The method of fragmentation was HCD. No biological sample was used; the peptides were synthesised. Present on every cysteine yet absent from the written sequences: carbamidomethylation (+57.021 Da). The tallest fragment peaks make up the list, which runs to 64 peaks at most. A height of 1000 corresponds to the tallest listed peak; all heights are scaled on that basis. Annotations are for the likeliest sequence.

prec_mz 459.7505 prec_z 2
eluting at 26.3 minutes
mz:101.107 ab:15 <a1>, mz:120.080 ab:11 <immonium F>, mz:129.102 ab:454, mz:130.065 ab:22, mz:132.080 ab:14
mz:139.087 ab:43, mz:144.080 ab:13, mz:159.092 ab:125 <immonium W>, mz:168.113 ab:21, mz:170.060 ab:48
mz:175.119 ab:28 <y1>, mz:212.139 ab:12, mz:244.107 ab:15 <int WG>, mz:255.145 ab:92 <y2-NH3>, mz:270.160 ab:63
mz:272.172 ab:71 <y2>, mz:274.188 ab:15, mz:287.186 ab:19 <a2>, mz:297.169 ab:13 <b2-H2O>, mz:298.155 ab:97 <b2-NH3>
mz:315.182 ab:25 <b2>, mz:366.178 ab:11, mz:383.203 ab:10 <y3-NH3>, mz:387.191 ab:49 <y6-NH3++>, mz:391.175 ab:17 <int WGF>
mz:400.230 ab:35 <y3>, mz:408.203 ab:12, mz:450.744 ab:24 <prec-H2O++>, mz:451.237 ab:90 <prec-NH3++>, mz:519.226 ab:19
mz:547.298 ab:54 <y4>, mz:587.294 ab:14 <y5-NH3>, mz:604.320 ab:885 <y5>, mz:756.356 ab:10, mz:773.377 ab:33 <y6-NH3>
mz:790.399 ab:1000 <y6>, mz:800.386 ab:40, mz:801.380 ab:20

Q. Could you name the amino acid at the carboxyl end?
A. That is arginine (R).

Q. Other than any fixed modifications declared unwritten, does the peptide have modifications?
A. No, there is none to report.

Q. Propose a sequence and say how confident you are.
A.
1) KWGFQPR, probability 0.99

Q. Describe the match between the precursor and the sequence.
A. Since the calculated m/z is 459.7509, the error works out to -0.8 ppm.

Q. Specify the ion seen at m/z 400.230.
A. For m/z 400.230, the assignment is y3: the last 3 residues (QPR), charge 1+.